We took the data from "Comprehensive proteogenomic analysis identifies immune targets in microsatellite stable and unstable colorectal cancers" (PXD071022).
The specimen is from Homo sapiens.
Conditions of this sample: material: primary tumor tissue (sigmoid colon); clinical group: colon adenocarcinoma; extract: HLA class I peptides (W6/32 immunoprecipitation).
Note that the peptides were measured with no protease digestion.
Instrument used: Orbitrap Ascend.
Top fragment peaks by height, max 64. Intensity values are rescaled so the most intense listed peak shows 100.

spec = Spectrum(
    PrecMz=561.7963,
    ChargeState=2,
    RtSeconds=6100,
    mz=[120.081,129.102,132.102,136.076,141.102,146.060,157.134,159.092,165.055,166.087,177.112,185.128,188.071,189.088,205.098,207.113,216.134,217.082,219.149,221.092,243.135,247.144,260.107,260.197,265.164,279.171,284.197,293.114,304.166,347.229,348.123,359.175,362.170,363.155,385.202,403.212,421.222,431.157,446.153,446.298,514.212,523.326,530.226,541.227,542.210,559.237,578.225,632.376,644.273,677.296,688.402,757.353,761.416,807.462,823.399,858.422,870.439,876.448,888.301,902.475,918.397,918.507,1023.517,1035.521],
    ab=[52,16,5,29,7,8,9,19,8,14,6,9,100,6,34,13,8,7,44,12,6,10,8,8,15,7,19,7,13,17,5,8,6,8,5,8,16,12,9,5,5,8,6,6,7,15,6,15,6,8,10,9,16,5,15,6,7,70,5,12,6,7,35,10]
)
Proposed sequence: VFDEWVSKL
Chance of being right: 0.99
Other candidates: none found
Calculated mass: 1121.5757 Da | Error: +2.1 ppm | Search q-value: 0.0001 | Source protein: Oxysterol-binding protein-related protein 3 (OSBPL3, Q9H4L5) | Protein positions: 133-141 | Observed mass: 1121.578 Da | Order taken from the database: none
Assigned peaks:
876.448 y7
120.081 immonium F
219.149 a2
1023.517 y8
159.092 immonium W
347.229 y3
761.416 y6
632.376 y5
431.157 int. DEW
247.144 b2
677.296 b5
260.197 y2
530.226 int. DEWV
362.170 b3
578.225 int. FDEW
132.102 y1
446.298 y4